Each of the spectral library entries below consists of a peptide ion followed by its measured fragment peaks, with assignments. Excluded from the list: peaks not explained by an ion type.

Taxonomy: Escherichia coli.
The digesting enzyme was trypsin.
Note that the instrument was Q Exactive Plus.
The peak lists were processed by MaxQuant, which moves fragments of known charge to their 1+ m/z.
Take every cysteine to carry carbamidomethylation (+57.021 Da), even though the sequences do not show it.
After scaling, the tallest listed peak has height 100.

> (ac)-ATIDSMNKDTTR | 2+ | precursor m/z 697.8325
-----
175.118, 11 [y(1)];
215.103, 44 [b(2)];
310.174, 16 [b(3)-H2O];
377.212, 12 [y(3)];
590.785, 22 [y(10)^2];
641.304, 14 [y(11)^2];
734.380, 18 [y(6)];
952.455, 19 [y(8)];
1067.467, 100 [y(9)]
-----
Certainty: very high, 99%